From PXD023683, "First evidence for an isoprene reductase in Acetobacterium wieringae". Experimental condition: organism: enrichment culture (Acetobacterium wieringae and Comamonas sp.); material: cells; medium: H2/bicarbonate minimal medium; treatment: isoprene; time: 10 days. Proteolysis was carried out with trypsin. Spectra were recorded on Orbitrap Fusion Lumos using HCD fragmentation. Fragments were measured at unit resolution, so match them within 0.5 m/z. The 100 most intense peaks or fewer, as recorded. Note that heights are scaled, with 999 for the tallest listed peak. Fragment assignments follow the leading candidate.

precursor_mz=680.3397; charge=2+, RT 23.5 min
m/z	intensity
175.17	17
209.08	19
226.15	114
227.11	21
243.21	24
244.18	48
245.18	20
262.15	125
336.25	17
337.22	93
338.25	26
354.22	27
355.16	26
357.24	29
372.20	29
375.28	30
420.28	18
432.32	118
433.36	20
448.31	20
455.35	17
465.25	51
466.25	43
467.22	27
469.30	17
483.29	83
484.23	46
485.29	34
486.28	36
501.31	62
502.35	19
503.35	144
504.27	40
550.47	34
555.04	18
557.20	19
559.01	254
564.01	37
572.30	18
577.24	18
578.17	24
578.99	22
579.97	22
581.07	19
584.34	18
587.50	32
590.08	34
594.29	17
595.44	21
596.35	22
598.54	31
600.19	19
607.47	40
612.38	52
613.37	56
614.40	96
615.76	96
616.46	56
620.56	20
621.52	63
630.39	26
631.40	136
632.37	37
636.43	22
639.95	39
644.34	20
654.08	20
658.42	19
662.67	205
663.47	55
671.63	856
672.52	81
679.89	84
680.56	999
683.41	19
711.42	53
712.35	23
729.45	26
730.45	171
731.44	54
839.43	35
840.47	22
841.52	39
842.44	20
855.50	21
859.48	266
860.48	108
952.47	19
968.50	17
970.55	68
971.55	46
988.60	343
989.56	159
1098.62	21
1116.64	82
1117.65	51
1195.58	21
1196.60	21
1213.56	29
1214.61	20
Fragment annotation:
262.15: y2
375.28: y3
432.32: y4
503.35: y5
631.40: y6
730.45: y7
859.48: y8
988.60: y9
1116.64: y10
559.01: y10^2
615.76: y11^2
372.20: b3
501.31: b4
630.39: b5
729.45: b6
614.40: y6-NH3
841.52: y8-H2O
970.55: y9-H2O
226.15: b2-H2O
354.22: b3-H2O
483.29: b4-H2O
612.38: b5-H2O
711.42: b6-H2O
839.43: b7-H2O
968.50: b9-NH3
1195.58: b11-H2O
671.63: precursor-H2O^2
433.36: y4+i
502.35: b4+i
504.27: y5+i
632.37: y6+i
731.44: y7+i
860.48: y8+i
989.56: y9+i
1117.65: y10+i
Best hit: ENKEEVQAGLDK [firm]
Mods: none
Elemental formula: C56H94N16O23
Calculated mass: 1358.6678 Da
Precursor mass error: -2.2 ppm
Matched intensity: 55%
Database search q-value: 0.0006
Order not shown by the fragments: D11-K12